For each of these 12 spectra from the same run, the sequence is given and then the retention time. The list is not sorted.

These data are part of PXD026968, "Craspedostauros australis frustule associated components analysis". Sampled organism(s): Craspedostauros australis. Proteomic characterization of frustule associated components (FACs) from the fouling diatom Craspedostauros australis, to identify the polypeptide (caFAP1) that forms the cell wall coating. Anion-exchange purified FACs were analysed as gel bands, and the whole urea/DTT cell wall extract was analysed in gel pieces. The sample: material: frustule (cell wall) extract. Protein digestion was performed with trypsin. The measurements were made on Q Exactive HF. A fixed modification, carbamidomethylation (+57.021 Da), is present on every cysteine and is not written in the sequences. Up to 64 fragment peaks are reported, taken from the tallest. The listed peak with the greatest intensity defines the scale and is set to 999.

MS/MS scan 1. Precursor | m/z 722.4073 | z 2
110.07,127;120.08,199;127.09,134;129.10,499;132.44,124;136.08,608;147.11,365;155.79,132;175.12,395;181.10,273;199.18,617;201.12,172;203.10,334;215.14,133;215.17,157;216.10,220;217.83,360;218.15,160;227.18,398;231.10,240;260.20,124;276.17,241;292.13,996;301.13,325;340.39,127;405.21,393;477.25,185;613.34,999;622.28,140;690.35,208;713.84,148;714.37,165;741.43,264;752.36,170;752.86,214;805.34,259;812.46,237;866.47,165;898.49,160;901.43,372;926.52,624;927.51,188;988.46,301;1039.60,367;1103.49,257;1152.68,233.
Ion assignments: 175.12 [y1 +R]; 613.34 [y5]; 741.43 [y6 +K]; 812.46 [y7 +A]; 926.52 [y8 +N]; 1039.60 [y9 +L]; 1152.68 [y10 +L]; 292.13 [b2 +YQ]; 405.21 [b3 +L]; 136.08 [immonium Y]
Possible identities:
1) YQLLNAKPQNVR 0.99
Retention time: 45.8 min

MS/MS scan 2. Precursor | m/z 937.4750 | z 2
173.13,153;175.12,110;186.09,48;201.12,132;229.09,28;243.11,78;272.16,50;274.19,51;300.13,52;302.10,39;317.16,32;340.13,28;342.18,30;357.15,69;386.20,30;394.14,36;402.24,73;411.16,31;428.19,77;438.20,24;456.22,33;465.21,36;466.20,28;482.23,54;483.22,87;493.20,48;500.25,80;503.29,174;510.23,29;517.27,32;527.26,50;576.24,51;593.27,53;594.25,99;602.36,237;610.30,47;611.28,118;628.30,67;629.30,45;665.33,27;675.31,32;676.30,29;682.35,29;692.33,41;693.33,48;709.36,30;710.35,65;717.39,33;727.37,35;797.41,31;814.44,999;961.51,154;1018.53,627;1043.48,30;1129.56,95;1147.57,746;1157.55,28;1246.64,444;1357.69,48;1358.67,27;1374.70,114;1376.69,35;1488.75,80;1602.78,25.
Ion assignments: 175.12 [y1 +R]; 274.19 [y2 +V]; 402.24 [y3 +Q]; 503.29 [y4 +T]; 602.36 [y5 +V]; 717.39 [y6 +D]; 814.44 [y7 +P]; 961.51 [y8 +F]; 1018.53 [y9 +G]; 1147.57 [y10 +E]; 1246.64 [y11 +V]; 1374.70 [y12 +Q]; 1488.75 [y13 +N]; 1602.78 [y14 +N]; 201.12 [b2 +SI]; 272.16 [b3 +A]; 386.20 [b4 +N]; 500.25 [b5 +N]; 628.30 [b6 +Q]; 727.37 [b7 +V]; 1157.55 [b11]; 797.41 [y7-NH3]; 1129.56 [y10-H2O]; 1357.69 [y12-NH3]; 482.23 [b5-H2O]; 483.22 [b5-NH3]; 610.30 [b6-H2O]; 611.28 [b6-NH3]; 709.36 [b7-H2O]; 710.35 [b7-NH3]; 1043.48 [b10-NH3]; 173.13 [a2]; 186.09 [internal AN]; 229.09 [internal NN]; 243.11 [internal NQ]; 300.13 [internal ANN]; 342.18 [internal NQV]; 357.15 [internal NNQ]; 428.19 [internal ANNQ]; 456.22 [internal NNQV]
Possible identities:
1) SIANNQVEGFPDVTQVR 0.99
Retention time: 49.6 min

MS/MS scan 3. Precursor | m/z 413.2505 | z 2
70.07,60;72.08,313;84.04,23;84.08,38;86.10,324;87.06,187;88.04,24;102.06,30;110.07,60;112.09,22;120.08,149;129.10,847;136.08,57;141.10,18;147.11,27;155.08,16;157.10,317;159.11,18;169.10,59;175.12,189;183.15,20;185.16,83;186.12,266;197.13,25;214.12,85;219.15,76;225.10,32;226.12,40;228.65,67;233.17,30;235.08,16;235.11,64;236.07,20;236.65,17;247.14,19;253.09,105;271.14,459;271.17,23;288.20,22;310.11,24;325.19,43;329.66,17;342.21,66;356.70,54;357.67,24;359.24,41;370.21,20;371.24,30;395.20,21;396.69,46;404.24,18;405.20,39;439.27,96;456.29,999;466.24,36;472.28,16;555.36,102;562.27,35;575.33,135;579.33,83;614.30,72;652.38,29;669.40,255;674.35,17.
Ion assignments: 175.12 [y1 +R]; 288.20 [y2 +L]; 359.24 [y3 +A]; 456.29 [y4 +P]; 228.65 [y4++]; 555.36 [y5 +V]; 669.40 [y6 +N]; 157.10 [b2 +GV]; 271.14 [b3 +N]; 370.21 [b4 +V]; 342.21 [y3-NH3]; 439.27 [y4-NH3]; 652.38 [y6-NH3]; 129.10 [a2]; 141.10 [internal PA-CO]; 169.10 [internal PA]; 186.12 [internal VN-CO]; 197.13 [internal VP]; 214.12 [internal VN]; 70.07 [immonium P]; 72.08 [immonium V]; 86.10 [immonium L/I]; 87.06 [immonium N]; 112.09 [immonium R-NH3]
Possible identities:
1) GVNVPALR 0.99
Retention time: 40.2 min

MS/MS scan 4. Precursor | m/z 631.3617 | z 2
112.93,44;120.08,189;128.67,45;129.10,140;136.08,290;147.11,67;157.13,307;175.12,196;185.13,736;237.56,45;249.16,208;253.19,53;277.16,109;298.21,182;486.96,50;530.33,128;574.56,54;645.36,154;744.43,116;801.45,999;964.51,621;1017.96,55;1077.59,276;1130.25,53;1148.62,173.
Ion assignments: 175.12 [y1 +R]; 530.33 [y4 +ELI]; 645.36 [y5 +D]; 801.45 [y7 +GV]; 964.51 [y8 +Y]; 1077.59 [y9 +L]; 1148.62 [y10 +A]; 185.13 [b2 +IA]; 298.21 [b3 +L]; 157.13 [a2]; 249.16 [internal LY-CO]; 277.16 [internal LY]; 136.08 [immonium Y]
Possible identities:
1) IALYGVDELIR 0.99
Retention time: 58.3 min

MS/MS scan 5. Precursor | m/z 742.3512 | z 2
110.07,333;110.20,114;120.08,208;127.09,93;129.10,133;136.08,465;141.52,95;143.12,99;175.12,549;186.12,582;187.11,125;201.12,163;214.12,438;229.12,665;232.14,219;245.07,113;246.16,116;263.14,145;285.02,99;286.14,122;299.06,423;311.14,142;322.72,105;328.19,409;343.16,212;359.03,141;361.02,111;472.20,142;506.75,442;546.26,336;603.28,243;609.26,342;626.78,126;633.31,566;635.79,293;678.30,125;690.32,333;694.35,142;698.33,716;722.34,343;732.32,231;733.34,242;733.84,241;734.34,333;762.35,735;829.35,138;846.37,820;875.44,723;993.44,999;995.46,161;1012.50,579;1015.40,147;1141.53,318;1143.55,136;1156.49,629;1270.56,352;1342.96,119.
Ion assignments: 175.12 [y1 +R]; 246.16 [y2 +A]; 633.31 [y6]; 762.35 [y7 +E]; 875.44 [y8 +L]; 1012.50 [y9 +H]; 506.75 [y9++]; 1141.53 [y10 +E]; 1270.56 [y11 +E]; 635.79 [y11++]; 214.12 [b2 +NV]; 343.16 [b3 +E]; 472.20 [b4 +E]; 609.26 [b5 +H]; 722.34 [b6 +L]; 995.46 [y9-NH3]; 626.78 [y11-H2O++]; 186.12 [a2]; 694.35 [a6]; 733.34 [prec-H2O++]; 733.84 [prec-NH3++]; 201.12 [internal VE-CO]; 229.12 [internal VE]; 110.07 [immonium H]; 734.34 [prec-NH3++ isotope]
Possible identities:
1) NVEEHLEGCGLAR 0.99
Retention time: 44.3 min

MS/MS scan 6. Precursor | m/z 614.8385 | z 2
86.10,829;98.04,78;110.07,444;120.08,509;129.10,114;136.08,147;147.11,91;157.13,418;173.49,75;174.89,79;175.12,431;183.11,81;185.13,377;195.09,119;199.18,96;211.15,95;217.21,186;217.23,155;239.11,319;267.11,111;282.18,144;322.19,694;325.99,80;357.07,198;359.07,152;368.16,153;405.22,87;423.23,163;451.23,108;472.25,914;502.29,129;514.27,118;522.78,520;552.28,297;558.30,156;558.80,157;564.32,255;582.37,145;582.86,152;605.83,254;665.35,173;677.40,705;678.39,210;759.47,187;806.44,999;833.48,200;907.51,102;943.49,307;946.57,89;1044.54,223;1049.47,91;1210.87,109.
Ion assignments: 175.12 [y1 +R]; 322.19 [y2 +F]; 451.23 [y3 +E]; 564.32 [y4 +L]; 677.40 [y5 +L]; 806.44 [y6 +E]; 943.49 [y7 +H]; 472.25 [y7++]; 1044.54 [y8 +T]; 522.78 [y8++]; 558.30 [y9++ +A]; 185.13 [b2 +LA]; 423.23 [b4 +TH]; 552.28 [b5 +E]; 665.35 [b6 +L]; 514.27 [y8-NH3++]; 405.22 [b4-H2O]; 157.13 [a2]; 605.83 [prec-H2O++]; 239.11 [internal TH]; 267.11 [internal HE]; 368.16 [internal THE]; 86.10 [immonium L/I]; 110.07 [immonium H]; 120.08 [immonium F]; 558.80 [y9++ isotope]
Possible identities:
1) LATHELLEFR 0.99
Retention time: 58.8 min

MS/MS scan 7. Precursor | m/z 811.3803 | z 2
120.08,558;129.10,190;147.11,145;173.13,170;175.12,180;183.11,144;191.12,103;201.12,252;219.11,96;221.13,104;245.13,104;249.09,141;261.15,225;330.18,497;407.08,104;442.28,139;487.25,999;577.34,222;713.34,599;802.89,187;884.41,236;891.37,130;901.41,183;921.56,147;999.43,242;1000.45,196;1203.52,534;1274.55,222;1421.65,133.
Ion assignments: 147.11 [y1 +K]; 261.15 [y2 +N]; 487.25 [y4 +PE]; 713.34 [y6 +PE]; 884.41 [y8 +GN]; 999.43 [y9 +D]; 1203.52 [y11 +GF]; 1274.55 [y12 +A]; 201.12 [b2 +VT]; 129.10 [y1-H2O]; 183.11 [b2-H2O]; 330.18 [b3-H2O]; 173.13 [a2]; 191.12 [internal FA-CO]; 219.11 [internal FA]; 120.08 [immonium F]
Possible identities:
1) VTFAGFDGNPEPENK 0.99
Retention time: 45.5 min

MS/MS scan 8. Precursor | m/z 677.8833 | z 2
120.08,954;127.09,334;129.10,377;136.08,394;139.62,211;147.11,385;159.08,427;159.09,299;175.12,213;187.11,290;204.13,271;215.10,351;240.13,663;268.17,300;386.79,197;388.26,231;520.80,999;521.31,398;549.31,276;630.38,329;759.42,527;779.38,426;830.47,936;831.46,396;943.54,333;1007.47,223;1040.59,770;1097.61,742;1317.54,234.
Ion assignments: 147.11 [y1 +K]; 388.26 [y4 +AAV]; 630.38 [y6 +LE]; 759.42 [y7 +E]; 830.47 [y8 +A]; 943.54 [y9 +L]; 1040.59 [y10 +P]; 520.80 [y10++]; 1097.61 [y11 +G]; 549.31 [y11++]; 159.08 [b2 +AS]; 129.10 [y1-H2O]; 240.13 [b3-H2O]; 187.11 [internal SV]; 268.17 [internal GPL]
Possible identities:
1) ASVGPLAELEAAVK 0.99
Retention time: 60.0 min

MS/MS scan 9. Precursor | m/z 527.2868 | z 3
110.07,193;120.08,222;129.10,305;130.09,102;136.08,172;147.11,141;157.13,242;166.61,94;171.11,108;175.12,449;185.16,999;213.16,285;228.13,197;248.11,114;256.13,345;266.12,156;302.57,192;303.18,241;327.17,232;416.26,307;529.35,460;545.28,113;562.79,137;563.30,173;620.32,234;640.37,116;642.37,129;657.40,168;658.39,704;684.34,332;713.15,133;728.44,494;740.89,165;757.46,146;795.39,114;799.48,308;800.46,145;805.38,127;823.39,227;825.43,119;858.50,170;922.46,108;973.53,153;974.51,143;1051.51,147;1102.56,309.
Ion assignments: 175.12 [y1 +R]; 303.18 [y2 +Q]; 416.26 [y3 +L]; 529.35 [y4 +L]; 658.39 [y5 +E]; 757.46 [y6 +V]; 858.50 [y7 +T]; 973.53 [y8 +D]; 1102.56 [y9 +E]; 620.32 [y10++ +H]; 684.34 [y12++ +GA]; 740.89 [y13++ +I]; 213.16 [b2 +VI]; 823.39 [b8]; 922.46 [b9 +V]; 1051.51 [b10 +E]; 640.37 [y5-H2O]; 805.38 [b8-H2O]; 185.16 [a2]; 795.39 [a8]; 171.11 [internal IG]; 266.12 [internal GAH]; 110.07 [immonium H]
Possible identities:
1) VIGAHEDTVELLQR 0.99
Retention time: 51.5 min

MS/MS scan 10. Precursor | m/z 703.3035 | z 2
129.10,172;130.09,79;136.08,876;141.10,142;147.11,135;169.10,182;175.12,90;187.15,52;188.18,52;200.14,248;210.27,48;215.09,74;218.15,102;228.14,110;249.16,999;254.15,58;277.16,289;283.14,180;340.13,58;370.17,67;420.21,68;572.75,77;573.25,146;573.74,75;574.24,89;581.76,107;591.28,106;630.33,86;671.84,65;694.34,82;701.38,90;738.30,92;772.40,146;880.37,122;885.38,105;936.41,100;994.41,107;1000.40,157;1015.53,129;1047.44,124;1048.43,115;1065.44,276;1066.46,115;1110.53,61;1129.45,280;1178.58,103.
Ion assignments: 147.11 [y1 +K]; 218.15 [y2 +A]; 420.21 [y4 +SD]; 591.28 [y6 +NG]; 885.38 [y8 +FM[+15.9949]]; 1000.40 [y9 +D]; 1129.45 [y10 +E]; 277.16 [b2 +YL]; 129.10 [y1-H2O]; 130.09 [y1-NH3]; 200.14 [y2-H2O]; 936.41 [y9-CH4SO]; 249.16 [a2]; 136.08 [immonium Y]
Possible identities:
1) YLEDFM[+15.9949]NGSDAK 0.99
Retention time: 39.6 min

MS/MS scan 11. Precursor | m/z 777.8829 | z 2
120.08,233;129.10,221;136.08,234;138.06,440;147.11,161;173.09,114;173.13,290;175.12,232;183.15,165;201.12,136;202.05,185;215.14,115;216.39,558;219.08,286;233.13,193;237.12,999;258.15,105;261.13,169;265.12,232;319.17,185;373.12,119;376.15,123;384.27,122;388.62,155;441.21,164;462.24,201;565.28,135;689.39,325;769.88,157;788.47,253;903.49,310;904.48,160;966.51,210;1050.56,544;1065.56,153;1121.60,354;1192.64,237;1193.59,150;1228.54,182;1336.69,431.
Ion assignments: 175.12 [y1 +R]; 319.17 [y3 +GS]; 689.39 [y7]; 788.47 [y8 +V]; 903.49 [y9 +D]; 1050.56 [y10 +F]; 1121.60 [y11 +A]; 1192.64 [y12 +A]; 1336.69 [y14 +GS]; 219.08 [b2 +AM[+15.9949]]; 441.21 [b6-CH4SO]; 258.15 [internal VGT]; 120.08 [immonium F]
Possible identities:
1) AM[+15.9949]GSAAFDVGTVLGSR 0.99
Retention time: 51.7 min

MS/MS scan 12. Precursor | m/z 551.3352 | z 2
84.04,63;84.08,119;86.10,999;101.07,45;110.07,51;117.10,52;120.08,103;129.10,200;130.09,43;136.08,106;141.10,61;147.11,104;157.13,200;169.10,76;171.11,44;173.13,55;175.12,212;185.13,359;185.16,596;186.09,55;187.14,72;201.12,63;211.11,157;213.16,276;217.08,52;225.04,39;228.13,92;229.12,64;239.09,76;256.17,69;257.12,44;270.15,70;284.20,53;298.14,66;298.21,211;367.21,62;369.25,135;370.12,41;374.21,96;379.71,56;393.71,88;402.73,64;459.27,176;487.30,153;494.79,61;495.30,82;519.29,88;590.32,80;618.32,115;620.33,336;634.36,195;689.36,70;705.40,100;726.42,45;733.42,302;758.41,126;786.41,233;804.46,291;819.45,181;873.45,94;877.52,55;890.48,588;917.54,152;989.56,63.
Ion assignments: 175.12 [y1 +R]; 620.33 [y5]; 733.42 [y6 +I]; 367.21 [y6++]; 804.46 [y7 +A]; 402.73 [y7++]; 917.54 [y8 +L]; 459.27 [y8++]; 494.79 [y9++ +A]; 185.13 [b2 +LA]; 298.21 [b3 +L]; 369.25 [b4 +A]; 157.13 [a2]; 256.17 [internal ALA]; 84.04 [immonium E-H2O]; 84.08 [immonium K-NH3]; 86.10 [immonium L/I]
Possible identities:
1) LALAISETKR 0.99
Retention time: 45.9 min